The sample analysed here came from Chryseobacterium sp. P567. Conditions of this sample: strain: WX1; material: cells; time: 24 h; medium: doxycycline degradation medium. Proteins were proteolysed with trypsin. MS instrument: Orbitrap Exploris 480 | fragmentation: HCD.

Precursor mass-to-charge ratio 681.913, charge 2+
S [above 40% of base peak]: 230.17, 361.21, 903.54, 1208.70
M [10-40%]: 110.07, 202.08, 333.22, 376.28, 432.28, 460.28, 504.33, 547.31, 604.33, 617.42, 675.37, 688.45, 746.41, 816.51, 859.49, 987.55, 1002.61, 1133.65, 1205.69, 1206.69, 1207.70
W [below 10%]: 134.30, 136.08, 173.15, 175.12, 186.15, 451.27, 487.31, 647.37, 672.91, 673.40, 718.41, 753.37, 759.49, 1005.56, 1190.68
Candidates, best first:
#1 [TMT6plex]-MVSGAALQK[TMT6plex] (confidence 99%)
PTMs: a TMT 6/10/11-plex tag on the N-terminus and a TMT 6/10/11-plex tag on K9 | Molecular formula: C54[13C]8H109N13[15N]2O16S | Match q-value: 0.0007 | Observed mass: 1361.811 Da | Termini: one end was not made by the enzyme
Interpreted peaks:
mz,ion
230.17,cleaved tag
361.21,b1
903.54,y7
746.41,b6
376.28,y1
460.28,b2
1002.61,y8
504.33,y2
675.37,b5
859.49,b7
333.22,a1
617.42,y3
688.45,y4
816.51,y6
987.55,b8
547.31,b3
432.28,a2
604.33,b4
673.40,precursor-NH3 2+
672.91,precursor-H2O 2+
647.37,a5
759.49,y5
487.31,y2-NH3
718.41,a6